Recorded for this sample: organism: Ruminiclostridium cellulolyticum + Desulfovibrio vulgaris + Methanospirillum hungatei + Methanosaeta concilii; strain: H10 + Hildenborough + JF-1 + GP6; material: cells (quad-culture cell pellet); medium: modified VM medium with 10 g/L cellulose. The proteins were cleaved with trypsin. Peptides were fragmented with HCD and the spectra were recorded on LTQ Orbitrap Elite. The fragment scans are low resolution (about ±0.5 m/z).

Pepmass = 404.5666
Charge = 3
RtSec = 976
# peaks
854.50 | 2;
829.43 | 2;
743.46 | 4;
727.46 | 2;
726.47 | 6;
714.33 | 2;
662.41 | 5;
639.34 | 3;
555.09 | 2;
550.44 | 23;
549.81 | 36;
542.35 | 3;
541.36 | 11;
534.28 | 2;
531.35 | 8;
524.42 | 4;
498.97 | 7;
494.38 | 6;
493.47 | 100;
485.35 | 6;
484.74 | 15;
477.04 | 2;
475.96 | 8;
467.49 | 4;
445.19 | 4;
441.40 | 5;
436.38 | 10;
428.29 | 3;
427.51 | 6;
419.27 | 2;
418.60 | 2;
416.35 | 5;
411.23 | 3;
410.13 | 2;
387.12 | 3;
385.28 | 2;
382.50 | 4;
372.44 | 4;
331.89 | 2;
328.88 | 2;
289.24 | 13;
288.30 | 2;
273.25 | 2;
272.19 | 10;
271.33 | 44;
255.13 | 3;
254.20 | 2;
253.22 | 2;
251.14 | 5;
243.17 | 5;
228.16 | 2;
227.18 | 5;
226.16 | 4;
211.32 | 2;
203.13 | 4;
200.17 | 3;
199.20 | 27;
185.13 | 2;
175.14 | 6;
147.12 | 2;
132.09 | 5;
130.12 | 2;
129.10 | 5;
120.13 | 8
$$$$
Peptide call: IINQSDLRPR (prob. 99%)
Mods: none; Chemical formula: C51H90N18O16; Calculated monoisotopic mass: 1210.6782 Da; Error: -0.2 ppm; Explained intensity: 57%; Protein: Pyridinium-3,5-bisthiocarboxylic acid mononucleotide nickel insertion protein (larC, B8I4P2)
Peak identities:
m/z 175.14: y1+
m/z 199.20: a2+
m/z 227.18: b2+
m/z 254.20: y2-H2O+
m/z 255.13: y2-NH3+
m/z 271.33: y4++
m/z 328.88: y5++
m/z 372.44: y6++
m/z 411.23: y3-NH3+
m/z 436.38: y7++
m/z 484.74: y8-NH3++ or y8-H2O++
m/z 493.47: y8++
m/z 541.36: y4+
m/z 542.35: y4+ iso1
m/z 549.81: y9++
m/z 743.46: y6+